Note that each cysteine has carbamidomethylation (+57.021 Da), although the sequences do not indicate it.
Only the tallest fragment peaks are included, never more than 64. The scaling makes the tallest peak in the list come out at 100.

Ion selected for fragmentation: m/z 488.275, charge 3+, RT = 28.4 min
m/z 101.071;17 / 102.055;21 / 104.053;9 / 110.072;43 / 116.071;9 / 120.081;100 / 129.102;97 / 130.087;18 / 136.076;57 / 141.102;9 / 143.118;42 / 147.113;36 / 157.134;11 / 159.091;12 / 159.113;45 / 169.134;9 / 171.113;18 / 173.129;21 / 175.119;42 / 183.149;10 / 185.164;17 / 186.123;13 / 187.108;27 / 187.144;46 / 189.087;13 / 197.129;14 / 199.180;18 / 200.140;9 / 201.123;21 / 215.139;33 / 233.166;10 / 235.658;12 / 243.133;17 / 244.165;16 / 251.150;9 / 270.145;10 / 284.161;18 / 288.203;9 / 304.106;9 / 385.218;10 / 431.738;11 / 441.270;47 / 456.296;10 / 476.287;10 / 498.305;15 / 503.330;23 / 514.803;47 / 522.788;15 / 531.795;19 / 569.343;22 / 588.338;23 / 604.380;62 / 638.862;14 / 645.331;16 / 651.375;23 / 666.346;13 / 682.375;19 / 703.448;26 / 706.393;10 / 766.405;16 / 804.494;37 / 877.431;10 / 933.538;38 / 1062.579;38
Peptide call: VSTLEETVTSLRK (firm)
Modified residues: none; Elemental formula: C62H111N17O23; Intensity explained: 38%; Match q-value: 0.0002; Observed mass: 1461.803 Da
Fragment matches:
m/z 101.071;17 [none] / 102.055;21 [E immonium] / 104.053;9 [none] / 110.072;43 [none] / 116.071;9 [none] / 120.081;100 [none] / 129.102;97 [y1-H2O] / 130.087;18 [y1-NH3] / 136.076;57 [none] / 141.102;9 [none] / 143.118;42 [none] / 147.113;36 [y1] / 157.134;11 [none] / 159.091;12 [none] / 159.113;45 [a2] / 169.134;9 [none] / 171.113;18 [none] / 173.129;21 [none] / 175.119;42 [none] / 183.149;10 [none] / 185.164;17 [none] / 186.123;13 [none] / 187.108;27 [b2] / 187.144;46 [none] / 189.087;13 [none] / 197.129;14 [none] / 199.180;18 [none] / 200.140;9 [y3-NH3++] / 201.123;21 [none] / 215.139;33 [none] / 233.166;10 [none] / 235.658;12 [none] / 243.133;17 [none] / 244.165;16 [none] / 251.150;9 [none] / 270.145;10 [b3-H2O] / 284.161;18 [none] / 288.203;9 [none] / 304.106;9 [none] / 385.218;10 [none] / 431.738;11 [none] / 441.270;47 [none] / 456.296;10 [none] / 476.287;10 [none] / 498.305;15 [none] / 503.330;23 [y4] / 514.803;47 [none] / 522.788;15 [y9-H2O++] / 531.795;19 [y9++] / 569.343;22 [none] / 588.338;23 [y10++] / 604.380;62 [y5] / 638.862;14 [y11++] / 645.331;16 [none] / 651.375;23 [none] / 666.346;13 [none] / 682.375;19 [y12++] / 703.448;26 [y6] / 706.393;10 [none] / 766.405;16 [none] / 804.494;37 [y7] / 877.431;10 [none] / 933.538;38 [y8] / 1062.579;38 [y9]

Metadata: The sample was sourced from Pocillopora acuta. Recorded for this sample: material: whole larvae (pool of 10); time: stage 4 settler. Proteolysis: trypsin. Acquisition: HCD on Q Exactive HF.